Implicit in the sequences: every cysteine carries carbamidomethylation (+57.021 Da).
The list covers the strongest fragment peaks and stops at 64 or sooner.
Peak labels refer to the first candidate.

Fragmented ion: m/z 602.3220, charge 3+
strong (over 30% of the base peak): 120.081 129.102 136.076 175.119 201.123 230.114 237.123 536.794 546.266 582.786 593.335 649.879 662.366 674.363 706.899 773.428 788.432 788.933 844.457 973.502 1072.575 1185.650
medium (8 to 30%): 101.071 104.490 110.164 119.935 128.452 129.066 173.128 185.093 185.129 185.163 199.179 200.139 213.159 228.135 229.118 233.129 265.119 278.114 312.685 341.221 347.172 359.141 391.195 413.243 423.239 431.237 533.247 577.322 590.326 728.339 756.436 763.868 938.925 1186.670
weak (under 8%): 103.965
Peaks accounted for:
175.12: y1
431.24: y3
546.27: y4
674.36: y5
649.88: y11^2
706.90: y12^2
788.43: y13^2
129.07: b2
230.11: b3
265.12: y4-NH3^2
101.07: a2
413.24: internal IVEA
136.08: imm. Y
788.93: y13^2 M+1
Putative peptide: GATYNVIVEALKDQQR
P(correct): 0.98
Precursor mass error: -2.1 ppm
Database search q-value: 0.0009
Protein: Fibronectin (FN1, P02751)
Position in protein: 2256-2271
Taxon: Homo sapiens
Stretches of unproven order: G1-A2, V6-L11

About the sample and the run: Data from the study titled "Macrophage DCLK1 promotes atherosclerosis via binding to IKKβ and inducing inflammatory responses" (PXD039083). Taxonomy: Homo sapiens. Conditions of this sample: strain: HEK293T; material: cell lysate immunoprecipitate; genotype: Flag-DCLK1 overexpression; extract: co-immunoprecipitation. The peptides come from proteins digested with trypsin. Tandem mass spectra were obtained on Q Exactive Plus by means of HCD fragmentation.